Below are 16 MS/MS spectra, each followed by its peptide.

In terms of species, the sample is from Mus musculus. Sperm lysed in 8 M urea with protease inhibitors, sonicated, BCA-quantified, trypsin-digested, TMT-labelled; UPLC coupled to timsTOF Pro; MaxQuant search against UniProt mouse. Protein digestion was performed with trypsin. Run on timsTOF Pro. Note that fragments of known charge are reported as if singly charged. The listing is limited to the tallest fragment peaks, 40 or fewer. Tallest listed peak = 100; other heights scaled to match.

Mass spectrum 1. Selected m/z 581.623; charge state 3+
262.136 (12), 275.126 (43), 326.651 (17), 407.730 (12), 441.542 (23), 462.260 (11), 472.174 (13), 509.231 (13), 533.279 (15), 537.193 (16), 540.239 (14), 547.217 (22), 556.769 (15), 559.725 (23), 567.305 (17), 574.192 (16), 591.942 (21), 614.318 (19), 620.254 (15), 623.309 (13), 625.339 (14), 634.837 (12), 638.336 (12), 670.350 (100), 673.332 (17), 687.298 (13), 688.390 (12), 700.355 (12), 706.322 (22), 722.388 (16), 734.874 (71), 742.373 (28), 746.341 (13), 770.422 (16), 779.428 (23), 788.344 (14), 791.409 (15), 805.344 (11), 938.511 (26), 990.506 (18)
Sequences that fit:
1. HHPADFTPAVHASLDK	probable
Share of listed intensity explained: 34%
Interpreted peaks:
  262.136 y2
  275.126 b2
  462.260 y4
  540.239 b5-H2O
  670.350 y6
  687.298 b6-H2O
  734.874 y14(2+)
  788.344 b7-H2O

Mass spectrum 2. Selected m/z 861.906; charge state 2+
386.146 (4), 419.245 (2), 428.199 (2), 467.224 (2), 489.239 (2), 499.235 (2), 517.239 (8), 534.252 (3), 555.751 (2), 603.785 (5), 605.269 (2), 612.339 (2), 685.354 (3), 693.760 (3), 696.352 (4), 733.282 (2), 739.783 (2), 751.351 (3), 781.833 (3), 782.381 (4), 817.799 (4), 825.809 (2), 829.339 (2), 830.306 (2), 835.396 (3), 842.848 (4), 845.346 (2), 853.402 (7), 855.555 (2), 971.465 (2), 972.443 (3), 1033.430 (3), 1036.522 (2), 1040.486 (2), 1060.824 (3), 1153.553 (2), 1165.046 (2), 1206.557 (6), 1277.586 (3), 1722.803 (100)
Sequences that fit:
1. C[Carbamidomethyl]ATIAPHHTAEDMLR	probable
Share of listed intensity explained: 67%
Species: Mus musculus
Interpreted peaks:
  419.245 y3
  428.199 b4-H2O
  499.235 b5-H2O
  517.239 b5
  603.785 y10(2+)
  751.351 b7
  835.396 y7
  853.402 precursor-NH3(2+)
  971.465 b9-H2O
  972.443 y8
  1206.557 y10
  1277.586 y11
  1722.803 precursor

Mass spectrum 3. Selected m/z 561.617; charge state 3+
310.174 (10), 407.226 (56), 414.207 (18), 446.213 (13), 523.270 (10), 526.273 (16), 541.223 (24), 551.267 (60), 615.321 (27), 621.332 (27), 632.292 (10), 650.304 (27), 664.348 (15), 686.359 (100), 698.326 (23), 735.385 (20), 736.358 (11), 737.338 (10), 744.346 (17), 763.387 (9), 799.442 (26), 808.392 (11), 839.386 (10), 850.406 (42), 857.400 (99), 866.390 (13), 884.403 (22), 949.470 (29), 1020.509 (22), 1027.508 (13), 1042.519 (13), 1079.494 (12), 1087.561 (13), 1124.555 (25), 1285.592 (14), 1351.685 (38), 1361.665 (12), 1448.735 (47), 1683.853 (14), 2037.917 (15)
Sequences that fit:
1. SFPHAGTWLAAHPYK	confident
Share of listed intensity explained: 41%
Species: Mus musculus
Interpreted peaks:
  310.174 y2
  407.226 y3
  526.273 y4-H2O
  615.321 y5
  650.304 int. PHAGTW
  686.359 y6
  698.326 b7
  799.442 y7
  866.390 b8-H2O
  884.403 b8
  1351.685 y12
  1448.735 y13

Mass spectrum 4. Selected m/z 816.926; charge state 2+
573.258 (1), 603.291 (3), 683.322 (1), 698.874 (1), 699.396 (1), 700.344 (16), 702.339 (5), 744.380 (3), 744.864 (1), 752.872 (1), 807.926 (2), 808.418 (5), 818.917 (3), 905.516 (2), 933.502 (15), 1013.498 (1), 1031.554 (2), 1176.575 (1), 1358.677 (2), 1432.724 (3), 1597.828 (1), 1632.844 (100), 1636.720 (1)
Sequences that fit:
1. TVGVWRPHPPAC[Carbamidomethyl]QK	probable
Share of listed intensity explained: 85%
Species: Mus musculus
Interpreted peaks:
  603.291 y5
  683.322 y6-NH3
  699.396 b6
  700.344 y6
  807.926 precursor-H2O(2+)
  808.418 precursor-NH3(2+)
  933.502 b8
  1358.677 b12
  1432.724 y12
  1632.844 precursor

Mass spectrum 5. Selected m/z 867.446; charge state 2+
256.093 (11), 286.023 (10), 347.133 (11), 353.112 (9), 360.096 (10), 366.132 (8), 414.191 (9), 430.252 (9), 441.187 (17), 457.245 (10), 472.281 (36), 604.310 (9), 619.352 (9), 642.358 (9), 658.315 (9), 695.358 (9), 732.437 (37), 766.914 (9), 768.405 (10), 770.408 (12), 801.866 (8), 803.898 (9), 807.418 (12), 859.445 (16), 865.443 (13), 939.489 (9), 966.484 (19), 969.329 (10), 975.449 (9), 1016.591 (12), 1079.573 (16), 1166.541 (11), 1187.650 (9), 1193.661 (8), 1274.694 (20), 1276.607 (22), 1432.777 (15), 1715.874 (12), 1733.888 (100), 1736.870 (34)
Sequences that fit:
1. M[Oxidation]AQLSGNGNILFSPIR	probable
Share of listed intensity explained: 38%
Species: Mus musculus
Interpreted peaks:
  347.133 b3
  472.281 y4
  619.352 y5
  732.437 y6
  1016.591 y9
  1187.650 y11
  1274.694 y12
  1733.888 precursor

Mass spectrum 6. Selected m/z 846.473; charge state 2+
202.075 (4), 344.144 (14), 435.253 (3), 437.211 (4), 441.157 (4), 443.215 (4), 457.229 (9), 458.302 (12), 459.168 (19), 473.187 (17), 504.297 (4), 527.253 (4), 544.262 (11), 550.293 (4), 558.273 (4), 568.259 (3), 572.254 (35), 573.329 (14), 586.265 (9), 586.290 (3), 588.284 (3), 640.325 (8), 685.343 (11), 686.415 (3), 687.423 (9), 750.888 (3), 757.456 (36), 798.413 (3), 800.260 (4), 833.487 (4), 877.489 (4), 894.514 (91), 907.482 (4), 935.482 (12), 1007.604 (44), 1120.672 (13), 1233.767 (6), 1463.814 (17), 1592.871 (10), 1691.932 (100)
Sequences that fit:
1. VEDDLLIHALDLAVR	confident
Share of listed intensity explained: 88%
Species: Mus musculus
Interpreted peaks:
  344.144 b3
  437.211 int. HALD
  441.157 b4-H2O
  457.229 int. DDLL
  458.302 y4
  459.168 b4
  473.187 int. EDDL
  504.297 y9(2+)
  544.262 a5
  572.254 b5
  573.329 y5
  685.343 b6
  686.415 y6
  757.456 y7
  798.413 b7
  877.489 y8-NH3
  894.514 y8
  907.482 a8
  935.482 b8
  1007.604 y9
  1120.672 y10
  1233.767 y11
  1463.814 y13
  1592.871 y14
  1691.932 precursor

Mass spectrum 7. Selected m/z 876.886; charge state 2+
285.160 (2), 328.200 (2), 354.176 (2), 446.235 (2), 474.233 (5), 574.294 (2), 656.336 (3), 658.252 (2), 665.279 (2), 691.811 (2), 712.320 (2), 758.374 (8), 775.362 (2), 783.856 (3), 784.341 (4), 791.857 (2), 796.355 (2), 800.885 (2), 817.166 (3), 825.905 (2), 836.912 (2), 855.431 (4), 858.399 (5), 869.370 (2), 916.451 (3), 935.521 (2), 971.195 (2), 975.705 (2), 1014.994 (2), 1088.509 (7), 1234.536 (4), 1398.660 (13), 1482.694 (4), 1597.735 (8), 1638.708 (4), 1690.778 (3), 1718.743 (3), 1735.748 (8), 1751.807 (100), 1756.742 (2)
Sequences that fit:
1. GEQGFM[Oxidation]GNTGPSGAVGDR	probable
Share of listed intensity explained: 9%
Species: Mus musculus
Interpreted peaks:
  446.235 y4
  574.294 y6
  758.374 y8
  783.856 y16(2+)
  916.451 y10
  1234.536 y13

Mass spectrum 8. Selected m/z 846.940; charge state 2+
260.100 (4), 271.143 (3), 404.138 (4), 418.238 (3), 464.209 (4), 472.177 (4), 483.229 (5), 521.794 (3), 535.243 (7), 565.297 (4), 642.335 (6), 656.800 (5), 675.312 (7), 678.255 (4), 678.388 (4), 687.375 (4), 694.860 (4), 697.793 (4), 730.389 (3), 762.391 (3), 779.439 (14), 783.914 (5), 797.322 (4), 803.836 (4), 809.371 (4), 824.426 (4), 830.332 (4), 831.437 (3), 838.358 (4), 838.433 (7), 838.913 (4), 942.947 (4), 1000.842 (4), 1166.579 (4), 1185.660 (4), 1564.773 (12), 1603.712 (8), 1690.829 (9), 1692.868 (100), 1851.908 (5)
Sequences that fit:
1. KPGPFGSQDTYINIR	probable
Share of listed intensity explained: 49%
Species: Mus musculus
Interpreted peaks:
  678.388 y5
  779.439 y6
  838.433 precursor-NH3(2+)
  1166.579 y10
  1564.773 y14
  1692.868 precursor

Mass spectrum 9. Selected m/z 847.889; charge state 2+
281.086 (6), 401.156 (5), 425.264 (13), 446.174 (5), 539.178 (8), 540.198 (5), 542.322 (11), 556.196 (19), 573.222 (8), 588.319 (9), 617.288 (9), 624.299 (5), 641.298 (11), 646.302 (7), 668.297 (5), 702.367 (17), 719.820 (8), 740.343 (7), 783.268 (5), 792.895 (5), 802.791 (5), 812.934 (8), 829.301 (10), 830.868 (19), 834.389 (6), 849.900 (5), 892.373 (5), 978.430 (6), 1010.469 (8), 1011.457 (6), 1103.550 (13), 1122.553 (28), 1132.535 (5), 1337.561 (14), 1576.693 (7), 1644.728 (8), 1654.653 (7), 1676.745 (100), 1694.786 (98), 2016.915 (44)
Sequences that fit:
1. QSDNQIC[Carbamidomethyl]FNYHIR	probable
Share of listed intensity explained: 22%
Species: Mus musculus
Interpreted peaks:
  425.264 y3
  556.196 b5-NH3
  573.222 b5
  588.319 y4
  617.288 y9-NH3(2+)
  668.297 b6-H2O
  702.367 y5
  740.343 y11(2+)
  829.301 b7-NH3
  1122.553 y8

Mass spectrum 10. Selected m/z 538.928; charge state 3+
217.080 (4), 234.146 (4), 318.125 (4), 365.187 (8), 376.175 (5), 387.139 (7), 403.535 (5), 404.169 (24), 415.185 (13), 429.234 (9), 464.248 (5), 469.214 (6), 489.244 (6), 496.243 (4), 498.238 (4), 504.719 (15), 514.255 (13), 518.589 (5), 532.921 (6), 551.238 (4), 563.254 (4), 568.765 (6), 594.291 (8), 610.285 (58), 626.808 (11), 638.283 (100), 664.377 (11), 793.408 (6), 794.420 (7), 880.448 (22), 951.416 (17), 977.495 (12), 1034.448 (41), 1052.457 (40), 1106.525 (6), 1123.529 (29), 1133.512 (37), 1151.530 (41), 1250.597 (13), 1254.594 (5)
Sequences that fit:
1. RSC[Carbamidomethyl]PHPSETVVMSK	confident
Share of listed intensity explained: 85%
Species: Mus musculus
Interpreted peaks:
  217.080 int. SE
  234.146 y2
  365.187 y3
  376.175 a3
  387.139 b3-NH3
  404.169 b3
  415.185 int. PSET
  429.234 int. ETVV
  464.248 y4
  489.244 y9(2+)
  514.255 int. PSETV
  532.921 precursor-H2O(3+)
  610.285 a5
  638.283 b5
  664.377 y6
  793.408 y7
  880.448 y8
  951.416 b8
  977.495 y9
  1034.448 b9-H2O
  1052.457 b9
  1123.529 a10
  1133.512 b10-H2O
  1151.530 b10
  1250.597 b11

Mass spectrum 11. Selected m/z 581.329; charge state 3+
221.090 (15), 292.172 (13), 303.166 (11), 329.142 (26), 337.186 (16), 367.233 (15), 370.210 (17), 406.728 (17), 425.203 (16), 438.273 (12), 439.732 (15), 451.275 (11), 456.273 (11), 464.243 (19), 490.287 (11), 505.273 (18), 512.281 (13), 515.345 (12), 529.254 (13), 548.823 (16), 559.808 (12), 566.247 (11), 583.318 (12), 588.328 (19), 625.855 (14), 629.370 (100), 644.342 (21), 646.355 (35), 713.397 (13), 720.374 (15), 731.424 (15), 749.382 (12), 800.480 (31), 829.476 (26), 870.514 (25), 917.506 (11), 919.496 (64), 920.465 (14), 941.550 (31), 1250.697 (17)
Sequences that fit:
1. VTYKPGPVAAGLQAELK	probable
Share of listed intensity explained: 20%
Species: Mus musculus
Interpreted peaks:
  406.728 y8-NH3(2+)
  512.281 b11-H2O(2+)
  548.823 y11(2+)
  588.328 y5
  625.855 y13(2+)
  646.355 b6
  829.476 y8
  1250.697 y13

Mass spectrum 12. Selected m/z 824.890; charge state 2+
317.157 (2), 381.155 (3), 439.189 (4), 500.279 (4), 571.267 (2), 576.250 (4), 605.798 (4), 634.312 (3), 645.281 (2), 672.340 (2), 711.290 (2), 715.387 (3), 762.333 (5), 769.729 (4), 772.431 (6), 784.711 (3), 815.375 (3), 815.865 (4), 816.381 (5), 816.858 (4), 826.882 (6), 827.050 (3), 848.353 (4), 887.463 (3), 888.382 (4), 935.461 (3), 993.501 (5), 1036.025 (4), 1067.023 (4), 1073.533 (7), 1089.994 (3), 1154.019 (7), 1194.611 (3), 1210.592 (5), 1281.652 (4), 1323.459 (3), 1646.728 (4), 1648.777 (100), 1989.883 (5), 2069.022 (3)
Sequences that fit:
1. SHDVHWDIEGAVQR	probable
Share of listed intensity explained: 57%
Species: Mus musculus
Interpreted peaks:
  439.189 b4
  576.250 b5
  605.798 y10(2+)
  762.333 b6
  772.431 y7
  816.381 precursor-NH3(2+)
  887.463 y8
  1073.533 y9
  1210.592 y10
  1648.777 precursor

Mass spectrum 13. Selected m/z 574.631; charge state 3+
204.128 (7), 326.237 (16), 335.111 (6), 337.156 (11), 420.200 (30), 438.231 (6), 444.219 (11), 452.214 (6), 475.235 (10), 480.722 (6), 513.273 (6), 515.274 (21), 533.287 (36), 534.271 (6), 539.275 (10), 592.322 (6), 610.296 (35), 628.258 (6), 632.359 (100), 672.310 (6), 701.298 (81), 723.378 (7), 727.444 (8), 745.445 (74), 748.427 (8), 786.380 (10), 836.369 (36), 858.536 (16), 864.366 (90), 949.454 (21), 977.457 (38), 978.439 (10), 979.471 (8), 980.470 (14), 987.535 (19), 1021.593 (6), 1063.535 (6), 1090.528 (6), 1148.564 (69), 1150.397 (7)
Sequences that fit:
1. TDRAPC[Carbamidomethyl]YLIVLTDGK	probable
Share of listed intensity explained: 63%
Species: Mus musculus
Interpreted peaks:
  444.219 b4
  480.722 b8-NH3(2+)
  515.274 y5-H2O
  533.287 y5
  632.359 y6
  701.298 b6
  727.444 y7-H2O
  745.445 y7
  836.369 a7
  858.536 y8
  864.366 b7
  949.454 a8
  977.457 b8
  1021.593 y9
  1090.528 b9

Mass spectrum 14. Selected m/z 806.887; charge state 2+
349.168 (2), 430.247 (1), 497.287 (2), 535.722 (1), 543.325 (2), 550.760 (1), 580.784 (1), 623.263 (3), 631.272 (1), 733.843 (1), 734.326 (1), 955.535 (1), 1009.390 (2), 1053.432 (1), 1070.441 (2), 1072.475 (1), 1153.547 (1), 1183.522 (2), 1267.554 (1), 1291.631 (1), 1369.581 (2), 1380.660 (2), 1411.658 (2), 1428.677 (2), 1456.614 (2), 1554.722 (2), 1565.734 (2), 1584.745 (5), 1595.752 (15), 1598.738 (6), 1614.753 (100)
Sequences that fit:
1. GHQHYGFGGEIWPK	probable
Share of listed intensity explained: 10%
Species: Mus musculus
Interpreted peaks:
  430.247 y3
  535.722 b10(2+)
  543.325 y4
  623.263 b5
  733.843 b13(2+)
  1053.432 b10-NH3
  1070.441 b10
  1153.547 y10
  1183.522 b11
  1369.581 b12

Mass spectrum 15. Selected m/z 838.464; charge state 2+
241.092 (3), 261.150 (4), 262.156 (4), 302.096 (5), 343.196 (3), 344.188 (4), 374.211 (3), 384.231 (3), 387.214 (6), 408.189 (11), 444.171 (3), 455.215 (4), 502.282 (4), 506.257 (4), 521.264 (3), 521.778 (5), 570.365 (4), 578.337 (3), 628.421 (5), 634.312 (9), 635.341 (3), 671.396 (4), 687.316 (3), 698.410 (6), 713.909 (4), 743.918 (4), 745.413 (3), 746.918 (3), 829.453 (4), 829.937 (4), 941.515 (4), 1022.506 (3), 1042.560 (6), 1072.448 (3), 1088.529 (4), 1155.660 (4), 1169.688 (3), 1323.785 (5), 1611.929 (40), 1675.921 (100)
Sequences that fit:
1. VSVTIRPGMTLLM[Oxidation]NK	probable
Share of listed intensity explained: 46%
Interpreted peaks:
  408.189 y3
  578.337 b11(2+)
  745.413 y13(2+)
  829.453 precursor-H2O(2+)
  829.937 precursor-NH3(2+)
  941.515 b9
  1042.560 b10
  1155.660 b11
  1675.921 precursor

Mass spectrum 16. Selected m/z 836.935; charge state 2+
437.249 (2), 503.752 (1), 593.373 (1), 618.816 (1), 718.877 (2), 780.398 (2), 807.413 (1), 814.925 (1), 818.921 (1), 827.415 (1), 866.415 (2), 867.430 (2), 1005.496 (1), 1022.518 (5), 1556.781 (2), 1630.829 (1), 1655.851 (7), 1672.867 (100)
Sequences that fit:
1. VHTVVDRPQPMTHR	probable
Share of listed intensity explained: 86%
Species: Mus musculus
Interpreted peaks:
  437.249 b4
  618.816 y10(2+)
  718.877 y12(2+)
  866.415 y7
  1005.496 y8-NH3
  1022.518 y8
  1556.781 y13-NH3
  1672.867 precursor